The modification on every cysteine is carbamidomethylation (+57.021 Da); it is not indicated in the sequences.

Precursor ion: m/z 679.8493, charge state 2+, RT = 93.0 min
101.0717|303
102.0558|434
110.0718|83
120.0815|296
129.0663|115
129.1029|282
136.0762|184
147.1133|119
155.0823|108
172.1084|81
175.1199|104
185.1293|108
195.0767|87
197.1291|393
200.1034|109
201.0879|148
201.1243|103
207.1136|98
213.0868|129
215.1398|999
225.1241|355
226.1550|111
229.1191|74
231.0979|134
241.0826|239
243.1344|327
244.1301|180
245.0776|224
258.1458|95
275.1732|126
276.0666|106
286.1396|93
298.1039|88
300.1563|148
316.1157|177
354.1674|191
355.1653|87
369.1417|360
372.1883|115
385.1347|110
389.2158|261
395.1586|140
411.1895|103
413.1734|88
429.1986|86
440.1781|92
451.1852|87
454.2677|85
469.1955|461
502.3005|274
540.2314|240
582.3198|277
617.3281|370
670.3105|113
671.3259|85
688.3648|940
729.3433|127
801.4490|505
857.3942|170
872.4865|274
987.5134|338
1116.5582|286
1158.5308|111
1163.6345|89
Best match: ELEDALADLNQK
Match confidence: confident
Formula: C57H95N15O23
Precursor error: +8.5 ppm
Intensity explained: 65%
Bonds covered: 10 of 11
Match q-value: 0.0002
Protein match: Tropomyosin 3 (Q0ZDL9)
Measured neutral mass: 1357.684 Da
Interpreted peaks:
  101.0717 Q immonium
  102.0558 a1
  129.1029 y1-H2O
  147.1133 y1
  185.1293 AL internal
  201.1243 DL-CO internal
  215.1398 a2
  225.1241 b2-H2O
  229.1191 DL internal
  243.1344 b2
  245.0776 ED internal
  258.1458 y2-NH3
  275.1732 y2
  298.1039 EDA-H2O internal
  300.1563 DAL internal
  316.1157 EDA internal
  354.1674 b3-H2O
  372.1883 y3-NH3
  389.2158 y3
  429.1986 LEDA internal
  469.1955 b4-H2O
  502.3005 y4
  540.2314 b5-H2O
  617.3281 y5
  671.3259 b6
  688.3648 y6
  801.4490 y7
  857.3942 b8
  872.4865 y8
  987.5134 y9
  1116.5582 y10

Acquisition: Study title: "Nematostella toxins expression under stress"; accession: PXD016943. In terms of species, the sample is from Nematostella vectensis. Conditions of this sample: material: whole polyps (3 females pooled); strain: North Carolina population; treatment: control (20 °C, normal conditions). Proteolytic enzyme: trypsin. Mass spectrometer Q Exactive, fragmentation HCD.